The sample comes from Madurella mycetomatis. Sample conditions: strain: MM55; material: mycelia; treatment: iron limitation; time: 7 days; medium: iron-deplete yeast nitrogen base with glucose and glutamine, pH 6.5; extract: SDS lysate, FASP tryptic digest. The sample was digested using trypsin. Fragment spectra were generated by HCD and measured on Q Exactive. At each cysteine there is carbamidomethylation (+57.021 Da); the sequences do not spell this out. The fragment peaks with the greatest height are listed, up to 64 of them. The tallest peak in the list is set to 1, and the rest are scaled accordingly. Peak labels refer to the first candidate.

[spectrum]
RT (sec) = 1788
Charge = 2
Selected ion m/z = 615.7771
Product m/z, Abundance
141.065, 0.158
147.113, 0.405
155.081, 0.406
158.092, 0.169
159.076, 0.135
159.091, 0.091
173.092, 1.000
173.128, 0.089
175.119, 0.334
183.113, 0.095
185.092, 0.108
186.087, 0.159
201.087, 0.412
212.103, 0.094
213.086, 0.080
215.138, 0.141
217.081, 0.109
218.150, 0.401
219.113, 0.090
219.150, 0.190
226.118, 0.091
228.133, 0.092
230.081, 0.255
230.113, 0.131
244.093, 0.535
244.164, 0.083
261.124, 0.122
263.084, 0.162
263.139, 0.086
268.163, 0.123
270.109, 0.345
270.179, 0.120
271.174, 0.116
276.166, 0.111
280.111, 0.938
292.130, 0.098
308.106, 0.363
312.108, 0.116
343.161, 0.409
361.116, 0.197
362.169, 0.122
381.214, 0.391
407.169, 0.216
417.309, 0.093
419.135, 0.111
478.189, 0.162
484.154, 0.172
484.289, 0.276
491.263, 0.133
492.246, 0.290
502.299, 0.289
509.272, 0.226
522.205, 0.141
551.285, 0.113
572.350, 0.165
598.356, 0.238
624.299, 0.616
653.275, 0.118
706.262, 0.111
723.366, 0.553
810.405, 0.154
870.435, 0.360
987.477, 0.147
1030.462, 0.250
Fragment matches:
y_1 +K	147.113
y_2 +A	218.150
y_3 +Y	381.214
y_4 +Q	509.272
y_5 +D	624.299
y_6 +V	723.366
y_7 +F	870.435
y_8 +C	1030.462
b_2 +AE	201.087
b_3 +C	361.116
y_4-H2O	491.263
y_4-NH3	492.246
a_2	173.092
internal VDQ	343.161
internal FVD	362.169
internal DQYA	478.189
internal CFVD	522.205
Match: AECFVDQYAK
Reliability: 99%
Modified residues: only the fixed ones; Formula: C54H79N13O18S; Precursor mass error: +0.8 ppm; Intensity explained: 42%; Bonds covered: 8 of 9; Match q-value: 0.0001; Source protein: Endothelin-converting enzyme 1 (MMYC01_201511, A0A175WEE0); Residues: 635-644; Observed mass: 1229.540 Da